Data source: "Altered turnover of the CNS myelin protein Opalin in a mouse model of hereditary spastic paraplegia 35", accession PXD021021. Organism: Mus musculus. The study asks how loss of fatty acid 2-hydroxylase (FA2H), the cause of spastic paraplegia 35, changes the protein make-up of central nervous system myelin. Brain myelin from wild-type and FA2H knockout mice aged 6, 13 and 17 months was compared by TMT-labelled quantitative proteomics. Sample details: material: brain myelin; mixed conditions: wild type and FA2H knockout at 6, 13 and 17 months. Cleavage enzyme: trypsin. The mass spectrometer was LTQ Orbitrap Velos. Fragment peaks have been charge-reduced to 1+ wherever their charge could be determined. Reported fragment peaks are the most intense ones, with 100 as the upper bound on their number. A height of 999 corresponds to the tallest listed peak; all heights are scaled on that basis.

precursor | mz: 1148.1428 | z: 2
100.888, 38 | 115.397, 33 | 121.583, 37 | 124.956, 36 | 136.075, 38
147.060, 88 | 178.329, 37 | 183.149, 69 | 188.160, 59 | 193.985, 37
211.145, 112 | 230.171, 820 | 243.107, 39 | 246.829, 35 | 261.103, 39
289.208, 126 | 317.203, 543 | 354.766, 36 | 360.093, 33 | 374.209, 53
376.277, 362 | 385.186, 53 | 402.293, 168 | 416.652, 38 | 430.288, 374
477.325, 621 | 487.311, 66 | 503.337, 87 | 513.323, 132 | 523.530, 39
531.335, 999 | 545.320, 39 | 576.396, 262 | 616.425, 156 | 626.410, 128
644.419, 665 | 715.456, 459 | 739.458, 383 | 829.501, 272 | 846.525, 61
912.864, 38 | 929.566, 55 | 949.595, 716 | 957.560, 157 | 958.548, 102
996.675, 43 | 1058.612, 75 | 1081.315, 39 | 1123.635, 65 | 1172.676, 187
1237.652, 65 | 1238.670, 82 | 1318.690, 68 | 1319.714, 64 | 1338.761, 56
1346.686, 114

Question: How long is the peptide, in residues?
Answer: It contains 16 residues.

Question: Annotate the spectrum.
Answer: 531.34 [b3]; 230.17 [cleaved tag]; 949.60 [y6]; 644.42 [b4]; 477.33 [y2]; 317.20 [b1]; 715.46 [b5]; 739.46 [y4]; 430.29 [b2]; 376.28 [y1]; 829.50 [b6]; 576.40 [y3]; 402.29 [a2]; 957.56 [b7]; 616.43 [a4]; 513.32 [b3-H2O]; 626.41 [b4-H2O]; 289.21 [a1]; 1346.69 [b10]; 211.15 [int(PL)]; 503.34 [a3]; 1058.61 [b8]; 183.15 [int(PL-CO)]; 1123.64 [y7]; 929.57 [a7]; 374.21 [int(PLY)]; 243.11 [int(NQ)]; 136.08 [imm. Y]

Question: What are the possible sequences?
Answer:
1) [+229.1629]-SITIANQTNC[+71.0371]PLYVTK[+229.1629]	firm, 99%

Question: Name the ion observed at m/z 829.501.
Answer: m/z 829.501: b6, the first 6 residues (SITIAN), charge 1+.

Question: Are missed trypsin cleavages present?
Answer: Missed sites: 0.

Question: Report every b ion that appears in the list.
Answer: b1, b2, b3, b4, b5, b6, b7, b8 and b10.

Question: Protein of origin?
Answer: Dihydropyrimidinase-related protein 2 (Dpysl2, O08553), residues 239 to 254.